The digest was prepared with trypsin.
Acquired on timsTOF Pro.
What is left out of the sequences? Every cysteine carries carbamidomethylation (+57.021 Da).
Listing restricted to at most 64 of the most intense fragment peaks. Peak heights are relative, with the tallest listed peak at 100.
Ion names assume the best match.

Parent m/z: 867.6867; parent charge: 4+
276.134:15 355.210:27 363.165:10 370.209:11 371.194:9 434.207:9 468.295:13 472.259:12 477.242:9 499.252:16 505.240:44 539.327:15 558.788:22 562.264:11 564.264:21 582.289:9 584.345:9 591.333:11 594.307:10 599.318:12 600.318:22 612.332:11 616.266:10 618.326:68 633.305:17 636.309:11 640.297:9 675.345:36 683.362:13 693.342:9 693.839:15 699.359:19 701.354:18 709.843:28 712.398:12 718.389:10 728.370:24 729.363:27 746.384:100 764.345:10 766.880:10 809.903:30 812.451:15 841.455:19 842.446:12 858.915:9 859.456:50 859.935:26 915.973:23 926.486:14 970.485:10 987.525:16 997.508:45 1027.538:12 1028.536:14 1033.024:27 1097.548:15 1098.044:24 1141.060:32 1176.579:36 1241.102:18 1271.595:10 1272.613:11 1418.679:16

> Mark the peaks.
b8: 746.384
b6: 618.326
b9: 859.456
y17^2: 997.508
b5: 505.240
b7: 675.345
y21^2: 1176.579
y20^2: 1141.060
y14^2: 809.903
y12^2: 709.843
b8-NH3: 729.363
y3: 355.210
y18^2: 1033.024
b8-H2O: 728.370
y19^2 M+1: 1098.044
y16^2: 915.973
b6-H2O: 600.318
y6: 699.359
b9-H2O: 841.455
y22^2: 1241.102
b10: 987.525
y12: 1418.679
b2: 276.134
y5: 539.327
y19^2: 1097.548
y7: 812.451
y8: 926.486
y9 M+1: 1028.536
y4: 468.295
y9: 1027.538
b9-NH3: 842.446
internal-GALQ: 370.209
y11^2: 636.309
a8: 718.389
b10-NH3: 970.485
y11: 1271.595
b3: 363.165
internal-LQE: 371.194
b4: 434.207
a5: 477.242

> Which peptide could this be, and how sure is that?
FQSAAIGALQEASEAYLVSLFEDTNLCAIHAK [firm]

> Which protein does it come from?
Core Histone H2A/H2B/H3 domain-containing protein (EDS130_LOCUS7604, A0A813WJQ7, Adineta ricciae), residues 98 to 129 (not unique: other genes encoding it, 2).

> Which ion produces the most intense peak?
m/z 746.384 is labelled b8, which refers to the first 8 residues (FQSAAIGA), charge 1+.